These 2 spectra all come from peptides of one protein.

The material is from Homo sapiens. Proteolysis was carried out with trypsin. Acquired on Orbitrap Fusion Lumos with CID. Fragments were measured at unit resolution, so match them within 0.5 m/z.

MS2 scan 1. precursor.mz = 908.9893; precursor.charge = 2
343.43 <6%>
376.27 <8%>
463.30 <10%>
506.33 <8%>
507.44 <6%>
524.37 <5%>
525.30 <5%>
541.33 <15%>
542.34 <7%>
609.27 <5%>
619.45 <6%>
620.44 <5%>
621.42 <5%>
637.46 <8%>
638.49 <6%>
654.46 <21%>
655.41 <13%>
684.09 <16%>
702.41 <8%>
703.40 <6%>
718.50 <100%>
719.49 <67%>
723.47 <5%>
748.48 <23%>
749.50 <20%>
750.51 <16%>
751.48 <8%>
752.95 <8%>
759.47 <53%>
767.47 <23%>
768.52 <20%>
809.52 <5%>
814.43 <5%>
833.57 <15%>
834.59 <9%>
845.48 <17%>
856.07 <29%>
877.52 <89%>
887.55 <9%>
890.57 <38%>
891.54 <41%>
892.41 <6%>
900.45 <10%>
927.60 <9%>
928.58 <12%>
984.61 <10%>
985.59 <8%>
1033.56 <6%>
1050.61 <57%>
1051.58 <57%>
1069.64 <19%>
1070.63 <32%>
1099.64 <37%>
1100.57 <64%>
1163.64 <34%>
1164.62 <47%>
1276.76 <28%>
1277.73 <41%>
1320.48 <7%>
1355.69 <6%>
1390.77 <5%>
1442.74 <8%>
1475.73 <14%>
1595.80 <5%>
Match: AEINILLC(+57.02)GDPGTSK(+229.16), 99%
Labelled peaks: 376.27 is y1, 463.30 is y2, 524.37 is b5-NH3, 541.33 is b5, 542.34 is b5 13C, 621.42 is y4, 637.46 is b6-NH3, 654.46 is b6, 718.50 is y5, 767.47 is b7, 833.57 is y6, 834.59 is y6 13C, 890.57 is y7, 927.60 is b8, 984.61 is b9, 1033.56 is y8-NH3, 1050.61 is y8, 1099.64 is b10, 1163.64 is y9, 1276.76 is y10

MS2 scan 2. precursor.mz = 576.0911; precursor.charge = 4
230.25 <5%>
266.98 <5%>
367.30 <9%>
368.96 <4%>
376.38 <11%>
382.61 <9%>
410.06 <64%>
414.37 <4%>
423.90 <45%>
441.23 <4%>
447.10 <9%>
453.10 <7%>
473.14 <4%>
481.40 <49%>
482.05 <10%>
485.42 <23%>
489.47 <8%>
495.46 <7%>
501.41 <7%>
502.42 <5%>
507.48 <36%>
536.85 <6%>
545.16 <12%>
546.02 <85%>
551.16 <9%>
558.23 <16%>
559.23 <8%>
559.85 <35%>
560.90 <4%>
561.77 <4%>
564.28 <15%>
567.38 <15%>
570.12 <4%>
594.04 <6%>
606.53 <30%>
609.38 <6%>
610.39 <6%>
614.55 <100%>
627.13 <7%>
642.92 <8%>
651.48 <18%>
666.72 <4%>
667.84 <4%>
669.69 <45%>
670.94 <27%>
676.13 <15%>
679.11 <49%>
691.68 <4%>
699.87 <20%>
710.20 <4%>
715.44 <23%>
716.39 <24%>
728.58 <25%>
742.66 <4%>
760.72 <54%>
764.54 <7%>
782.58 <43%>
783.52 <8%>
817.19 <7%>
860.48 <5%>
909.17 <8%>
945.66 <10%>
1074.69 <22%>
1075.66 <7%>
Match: (+229.16)-ALAPSIYEHEDIK(+229.16)K(+229.16), 99%
Labelled peaks: 367.30 is y2++, 376.38 is y1, 414.37 is b2, 423.90 is y3++, 481.40 is y4++, 485.42 is b3, 507.48 is y8+++, 545.16 is y9+++, 546.02 is y5++, 606.53 is b9++ or y11+++, 614.55 is y6++, 651.48 is b5-H2O, 669.69 is b5, 679.11 is y7++, 728.58 is b11++, 760.72 is y8++, 764.54 is b6-H2O, 782.58 is b6, 783.52 is b6 13C, 817.19 is y9++, 860.48 is y10++, 909.17 is y11++, 945.66 is b7, 1074.69 is b8, 1075.66 is b8 13C

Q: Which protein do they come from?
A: DNA replication licensing factor MCM4 (MCM4, P33991).

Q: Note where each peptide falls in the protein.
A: ALAPSIYEHEDIKK (465-478), AEINILLCGDPGTSK (502-516).

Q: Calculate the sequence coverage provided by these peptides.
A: They cover 3% of the protein, 29 of its 863 residues.